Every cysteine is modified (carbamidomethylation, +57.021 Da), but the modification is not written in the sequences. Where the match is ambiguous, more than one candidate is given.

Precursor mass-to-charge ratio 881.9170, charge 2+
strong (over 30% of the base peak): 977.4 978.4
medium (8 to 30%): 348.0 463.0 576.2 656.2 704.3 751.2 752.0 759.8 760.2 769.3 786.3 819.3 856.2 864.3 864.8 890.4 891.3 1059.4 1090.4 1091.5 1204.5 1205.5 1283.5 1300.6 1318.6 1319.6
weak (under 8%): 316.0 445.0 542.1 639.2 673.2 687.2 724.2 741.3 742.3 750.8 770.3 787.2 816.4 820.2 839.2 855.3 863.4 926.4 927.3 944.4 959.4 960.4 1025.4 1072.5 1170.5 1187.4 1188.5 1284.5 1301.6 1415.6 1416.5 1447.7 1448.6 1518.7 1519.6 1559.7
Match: MLAENNLSADQIDGSGK [50%]; else MLAENNLSADQLDGSGK [50%]
Mass alone cannot separate the I and L versions.
Fragment matches under the best match: 348.0 y4 | 463.0 y5 | 576.2 y6 | 704.3 y7 | 819.3 y8 | 890.4 y9 | 977.4 y10 | 1090.4 y11 | 1204.5 y12 | 1318.6 y13 | 1447.7 y14 | 724.2 y14²⁺ | 1518.7 y15 | 759.8 y15²⁺ | 816.4 y16²⁺ | 316.0 b3 | 673.2 b6 | 786.3 b7 | 944.4 b9 | 1059.4 b10 | 1300.6 b12 | 1415.6 b13 | 1559.7 b15 | 687.2 y7-NH3 | 959.4 y10-H2O | 1072.5 y11-H2O | 750.8 y15-H2O²⁺ | 542.1 b5-NH3 | 656.2 b6-NH3 | 769.3 b7-NH3 | 855.3 b8-H2O | 856.2 b8-NH3 | 926.4 b9-H2O | 927.3 b9-NH3 | 1170.5 b11-NH3 | 1283.5 b12-NH3 | 770.3 b7-NH3+i | 787.2 b7+i | 820.2 y8+i | 891.3 y9+i | 978.4 y10+i | 1091.5 y11+i | 1205.5 y12+i | 1284.5 b12-NH3+i | 1319.6 y13+i | 1416.5 b13+i | 1448.6 y14+i | 1519.6 y15+i

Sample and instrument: The sample was obtained from Rhizobium cf. leguminosarum. Conditions of this sample: material: whole cell lysate; treatment: sulfoquinovose. Digestion was done with trypsin. Fragmentation was carried out by CID, with LTQ Orbitrap Elite as the instrument. Low-resolution MS/MS; allow 0.5 m/z on fragment masses.